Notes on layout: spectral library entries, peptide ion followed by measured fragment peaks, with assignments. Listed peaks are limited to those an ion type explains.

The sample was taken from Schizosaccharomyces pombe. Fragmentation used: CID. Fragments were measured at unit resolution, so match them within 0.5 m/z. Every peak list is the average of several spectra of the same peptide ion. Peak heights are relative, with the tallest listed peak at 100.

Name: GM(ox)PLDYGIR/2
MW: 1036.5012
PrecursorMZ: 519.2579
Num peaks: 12
188.00 6 b2-NH3
205.10 9 b2
415.20 5 b4
417.40 23 y7^2
502.20 6 a5
508.30 4 y4
510.10 15 precursor-H2O^2
623.30 6 y5
736.30 2 y6
833.50 100 y7
834.50 15 y7 iso1
863.40 2 b8
Reliability: 99%

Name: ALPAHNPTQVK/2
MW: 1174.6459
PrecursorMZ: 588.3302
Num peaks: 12
412.40 12 y7^2
490.30 3 b5
496.40 100 y9^2
554.30 3 y5-H2O
572.40 11 y5
576.40 7 a6
579.00 39 precursor-H2O^2
604.40 3 b6
823.50 5 y7
824.40 1 y7 iso1
991.60 8 y9
992.60 2 y9 iso1
Reliability: 99%

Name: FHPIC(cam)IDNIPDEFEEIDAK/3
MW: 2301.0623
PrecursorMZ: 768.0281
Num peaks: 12
499.40 12 b8^2
556.00 37 b9^2
575.40 4 y5
597.00 100 y10^2
704.30 7 y6
851.40 6 y7
997.40 11 b8
998.50 6 b8 iso1
1110.60 44 b9
1111.50 20 b9 iso1
1192.40 81 y10
1193.60 43 y10 iso1
Reliability: 99%